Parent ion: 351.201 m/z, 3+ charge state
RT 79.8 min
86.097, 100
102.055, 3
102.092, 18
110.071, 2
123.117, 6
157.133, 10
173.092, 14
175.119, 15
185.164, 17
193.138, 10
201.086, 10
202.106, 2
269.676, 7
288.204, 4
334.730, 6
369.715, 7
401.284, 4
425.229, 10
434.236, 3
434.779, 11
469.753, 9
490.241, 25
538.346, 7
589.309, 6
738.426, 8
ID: LAEAEHLLR
Confidence: 99%
Also possible: -
Theoretical neutral mass: 1050.5822 Da | Explained intensity: 68% | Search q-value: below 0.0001 | From protein: Uroporphyrin-III C-methyltransferase (PP_0188, Q88RE3) | Location: 142-150 | Species: Pseudomonas putida | Neutral mass: 1050.581 Da | Order not fixed by the main ion series: A4-E5
Fragment matches:
86.097, 100 imm(L/I)
102.055, 3 imm(E)
102.092, 18 none
110.071, 2 imm(H)
123.117, 6 none
157.133, 10 a2+
173.092, 14 internal AE-CO
175.119, 15 y1+
185.164, 17 none
193.138, 10 none
201.086, 10 internal AE
202.106, 2 none
269.676, 7 y4++
288.204, 4 y2+
334.730, 6 none
369.715, 7 y6++
401.284, 4 y3+
425.229, 10 y7-H2O++
434.236, 3 y7++
434.779, 11 none
469.753, 9 y8++
490.241, 25 none
538.346, 7 y4+
589.309, 6 none
738.426, 8 y6+

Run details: The specimen is from Pseudomonas putida KT2440. The proteins underwent trypsin digestion. Spectra from LTQ Orbitrap XL.